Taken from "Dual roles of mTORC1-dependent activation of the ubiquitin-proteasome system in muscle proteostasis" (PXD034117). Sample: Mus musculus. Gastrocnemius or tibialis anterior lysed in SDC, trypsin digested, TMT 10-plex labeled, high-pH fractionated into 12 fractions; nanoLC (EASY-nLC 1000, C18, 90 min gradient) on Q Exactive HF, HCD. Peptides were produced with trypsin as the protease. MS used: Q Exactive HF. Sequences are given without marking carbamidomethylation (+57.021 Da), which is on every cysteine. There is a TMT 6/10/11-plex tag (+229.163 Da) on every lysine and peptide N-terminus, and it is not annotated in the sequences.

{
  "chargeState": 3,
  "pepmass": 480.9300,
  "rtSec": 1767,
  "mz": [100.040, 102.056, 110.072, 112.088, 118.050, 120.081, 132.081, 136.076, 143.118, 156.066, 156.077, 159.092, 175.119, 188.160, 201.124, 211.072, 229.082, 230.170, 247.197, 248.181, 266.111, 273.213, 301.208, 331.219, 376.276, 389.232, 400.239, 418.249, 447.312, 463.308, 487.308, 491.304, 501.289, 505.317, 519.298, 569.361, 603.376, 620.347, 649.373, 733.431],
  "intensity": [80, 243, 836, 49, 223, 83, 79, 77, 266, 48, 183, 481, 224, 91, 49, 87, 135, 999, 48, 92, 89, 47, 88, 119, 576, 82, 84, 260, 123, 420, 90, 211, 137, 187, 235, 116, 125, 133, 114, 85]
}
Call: TSTWSGESK, very strong, 99%
Modifications: only the fixed ones; Formula: C57[13C]8H103N13[15N]2O21; Monoisotopic mass: 1439.7662 Da; Precursor error: +1.4 ppm; Share of listed intensity explained: 50%; Bonds covered: 6 of 8; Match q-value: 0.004; Protein: Nucleolin (Ncl, P09405); Protein's organism: Mus musculus; Measured neutral mass: 1439.768 Da
Peak annotations: {"immonium E": 102.06, "immonium W": 159.09, "tag ion": 230.17, "b(1)": 331.22, "y(1)": 376.28, "b(2)-H2O": 400.24, "b(2)": 418.25, "y(2)": 463.31, "a(3)": 491.30, "b(3)-H2O": 501.29, "b(3)": 519.30, "y(4)": 649.37}